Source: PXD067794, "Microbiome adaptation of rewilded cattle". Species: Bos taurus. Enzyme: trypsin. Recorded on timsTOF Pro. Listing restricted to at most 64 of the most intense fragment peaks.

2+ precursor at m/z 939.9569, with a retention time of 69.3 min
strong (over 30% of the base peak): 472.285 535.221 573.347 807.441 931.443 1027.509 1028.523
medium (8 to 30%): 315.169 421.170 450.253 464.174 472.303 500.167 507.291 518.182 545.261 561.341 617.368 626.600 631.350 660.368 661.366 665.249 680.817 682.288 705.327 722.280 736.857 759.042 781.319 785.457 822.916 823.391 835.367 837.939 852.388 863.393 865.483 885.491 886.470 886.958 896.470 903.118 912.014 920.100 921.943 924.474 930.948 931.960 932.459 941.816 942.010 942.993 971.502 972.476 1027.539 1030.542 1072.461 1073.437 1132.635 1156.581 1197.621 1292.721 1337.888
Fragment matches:
mz,ion
472.29,y4
573.35,y5
660.37,y6
807.44,y7
1027.51,y9
1197.62,y11
822.92,y15++
421.17,b4
535.22,b5
682.29,b6
852.39,b8
1072.46,b10
518.18,b5-NH3
665.25,b6-NH3
722.28,b7-NH3
835.37,b8-NH3
930.95,precursor-H2O++
931.44,precursor-NH3++
Top hit: YADANFGLGYFSTPLSR
Match probability: 99%
Other candidates: none close
Modifications: none; Elemental formula: C87H123N21O26; Calculated monoisotopic mass: 1877.8948 Da; Matched intensity: 46%; Backbone bonds with an ion: 9 of 16; From protein: Amine oxidase (LOC100138645, A0AAA9T3Z5); Location: 383-399; Precursor neutral mass: 1877.899 Da